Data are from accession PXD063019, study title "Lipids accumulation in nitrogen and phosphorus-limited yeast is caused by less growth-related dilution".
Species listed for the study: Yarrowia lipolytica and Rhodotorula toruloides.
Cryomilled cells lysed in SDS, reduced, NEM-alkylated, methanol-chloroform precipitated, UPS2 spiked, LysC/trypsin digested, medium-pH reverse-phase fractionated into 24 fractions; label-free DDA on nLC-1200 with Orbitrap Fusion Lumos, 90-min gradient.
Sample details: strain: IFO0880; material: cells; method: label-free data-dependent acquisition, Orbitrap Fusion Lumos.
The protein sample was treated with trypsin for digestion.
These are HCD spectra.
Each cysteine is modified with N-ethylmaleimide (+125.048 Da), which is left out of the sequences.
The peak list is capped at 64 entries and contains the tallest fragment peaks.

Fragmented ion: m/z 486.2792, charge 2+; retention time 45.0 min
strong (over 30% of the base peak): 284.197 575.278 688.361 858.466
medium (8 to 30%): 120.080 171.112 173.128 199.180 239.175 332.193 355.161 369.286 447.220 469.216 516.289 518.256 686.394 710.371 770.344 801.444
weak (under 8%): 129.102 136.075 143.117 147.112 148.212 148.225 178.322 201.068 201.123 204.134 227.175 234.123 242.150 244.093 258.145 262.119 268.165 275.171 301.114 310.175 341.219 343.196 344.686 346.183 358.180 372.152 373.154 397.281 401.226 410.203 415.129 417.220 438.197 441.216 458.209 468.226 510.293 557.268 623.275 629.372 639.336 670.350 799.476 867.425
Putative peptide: IGLIGAN(+0.98)GAGK, probability 99%
Modified residues: deamidation on N7
Chemical formula: C42H74N12O14
Calculated monoisotopic mass: 970.5447 Da
Error: -0.9 ppm
Backbone bonds with an ion: 10 of 10
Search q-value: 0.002
Ion assignments:
* 147.112 = y(1)+
* 204.134 = y(2)+
* 275.171 = y(3)+
* 332.193 = y(4)+
* 447.220 = y(5)+
* 518.256 = y(6)+
* 575.278 = y(7)+
* 688.361 = y(8)+
* 344.686 = y(8)++
* 801.444 = y(9)+
* 401.226 = y(9)++
* 858.466 = y(10)+
* 171.112 = b(2)+
* 284.197 = b(3)+
* 397.281 = b(4)+
* 129.102 = y(1)-H2O+
* 258.145 = y(3)-NH3+
* 143.117 = a(2)+
* 369.286 = a(4)+
* 199.180 = int LI-CO
* 227.175 = int LI
* 242.150 = int IGA
* 244.093 = int GAN(+0.98)
* 301.114 = int GAN(+0.98)G
* 341.219 = int GLIG